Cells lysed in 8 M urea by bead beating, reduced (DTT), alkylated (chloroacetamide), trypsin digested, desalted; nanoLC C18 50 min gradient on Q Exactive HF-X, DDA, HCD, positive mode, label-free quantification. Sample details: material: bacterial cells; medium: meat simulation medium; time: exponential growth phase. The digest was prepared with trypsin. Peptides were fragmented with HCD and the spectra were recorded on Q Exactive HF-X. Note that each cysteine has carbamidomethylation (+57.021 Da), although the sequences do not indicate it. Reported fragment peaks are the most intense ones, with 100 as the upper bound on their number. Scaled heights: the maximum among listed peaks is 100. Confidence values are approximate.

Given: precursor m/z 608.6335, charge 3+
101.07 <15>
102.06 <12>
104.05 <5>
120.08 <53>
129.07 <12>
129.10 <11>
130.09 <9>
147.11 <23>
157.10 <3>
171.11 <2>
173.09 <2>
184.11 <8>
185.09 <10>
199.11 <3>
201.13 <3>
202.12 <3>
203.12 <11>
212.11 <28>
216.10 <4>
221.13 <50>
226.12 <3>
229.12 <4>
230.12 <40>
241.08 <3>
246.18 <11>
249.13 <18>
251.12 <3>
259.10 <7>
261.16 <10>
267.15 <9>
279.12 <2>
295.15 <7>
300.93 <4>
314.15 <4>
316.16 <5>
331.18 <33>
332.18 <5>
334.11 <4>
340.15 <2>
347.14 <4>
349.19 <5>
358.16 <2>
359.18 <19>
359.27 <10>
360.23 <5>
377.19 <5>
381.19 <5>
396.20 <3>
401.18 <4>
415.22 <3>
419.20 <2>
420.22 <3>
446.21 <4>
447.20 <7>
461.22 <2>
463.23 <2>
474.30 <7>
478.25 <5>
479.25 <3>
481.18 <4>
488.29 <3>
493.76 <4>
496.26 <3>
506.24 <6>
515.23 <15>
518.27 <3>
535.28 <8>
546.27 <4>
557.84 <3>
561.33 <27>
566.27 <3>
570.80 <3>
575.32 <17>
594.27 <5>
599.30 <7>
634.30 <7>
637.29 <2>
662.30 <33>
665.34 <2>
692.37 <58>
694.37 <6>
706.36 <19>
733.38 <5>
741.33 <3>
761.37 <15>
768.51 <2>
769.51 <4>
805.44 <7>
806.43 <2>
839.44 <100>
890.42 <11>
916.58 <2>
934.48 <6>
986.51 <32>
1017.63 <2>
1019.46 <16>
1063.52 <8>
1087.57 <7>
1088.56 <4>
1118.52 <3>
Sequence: REDNFVEEVMSQVNK [99%]
Modifications: none; Elemental formula: C76H122N22O28S; Calculated mass: 1822.8520 Da; Share of listed intensity explained: 33%; Cleavages seen: 12 of 14; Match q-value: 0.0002; Organism: Carnobacterium maltaromaticum; Residues the ladder does not order: R1-D3
What each peak is: [(101.07, "Q immonium"), (102.06, "E immonium"), (104.05, "M immonium"), (120.08, "F immonium"), (129.10, "y1-H2O"), (130.09, "y1-NH3"), (147.11, "y1"), (261.16, "y2"), (340.15, "int(VEE-H2O)"), (347.14, "int(MSQ)"), (358.16, "int(VEE)"), (360.23, "y3"), (381.19, "b6(2+)"), (401.18, "b3"), (446.21, "int(VMSQ)"), (447.20, "int(EVMS)"), (488.29, "y4"), (515.23, "b4"), (575.32, "y5"), (634.30, "a5"), (662.30, "b5"), (706.36, "y6"), (733.38, "a6"), (761.37, "b6"), (805.44, "y7"), (890.42, "b7"), (934.48, "y8"), (1019.46, "b8"), (1063.52, "y9"), (1118.52, "b9")]
Probably co-isolated: GATFFMSDLVK (2+, m/z 608.32): b2 129.07, b3 230.12, y2 246.18, y3 359.27, b4 377.19, y4 474.30, y5 561.33, y6 692.37, y7 839.44, y8 986.51, y9 1087.57